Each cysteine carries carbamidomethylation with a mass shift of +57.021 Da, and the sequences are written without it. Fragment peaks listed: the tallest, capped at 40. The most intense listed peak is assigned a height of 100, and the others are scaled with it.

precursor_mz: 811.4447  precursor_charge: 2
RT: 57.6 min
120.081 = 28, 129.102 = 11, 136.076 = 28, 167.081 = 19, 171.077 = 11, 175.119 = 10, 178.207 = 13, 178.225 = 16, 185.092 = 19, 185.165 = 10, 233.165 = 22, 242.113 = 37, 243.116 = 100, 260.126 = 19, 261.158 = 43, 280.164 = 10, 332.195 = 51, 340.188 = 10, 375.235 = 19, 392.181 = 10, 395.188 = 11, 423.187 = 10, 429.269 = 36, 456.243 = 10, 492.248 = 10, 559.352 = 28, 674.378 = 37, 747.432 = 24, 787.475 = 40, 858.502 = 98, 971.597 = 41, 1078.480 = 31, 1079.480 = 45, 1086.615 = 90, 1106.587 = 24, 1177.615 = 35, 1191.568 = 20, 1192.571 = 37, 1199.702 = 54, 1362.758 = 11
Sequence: STAYLDIALDALSIR
Probability correct: 99%
Close rivals: nothing close
PTMs: none | Monoisotopic mass: 1620.8723 Da | Backbone bonds with an ion: 10 of 14 | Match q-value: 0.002 | Precursor neutral mass: 1620.875 Da
Assigned peaks: y1+ = 175.119; y3+ = 375.235; y5+ = 559.352; y6+ = 674.378; y7+ = 787.475; y8+ = 858.502; y9+ = 971.597; y10+ = 1086.615; y11+ = 1199.702; y12+ = 1362.758; b3+ = 260.126; b4+ = 423.187; b2-H2O+ = 171.077; b3-H2O+ = 242.113; a4+ = 395.188; int(YLD) = 392.181; imm Y = 136.076

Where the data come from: Conditions of this sample: run type: standard; material: synthetic tryptic peptide pool. Mass spectrometer: Orbitrap Fusion ETD. Fragmentation method: HCD. Sample: chemically synthesised peptides.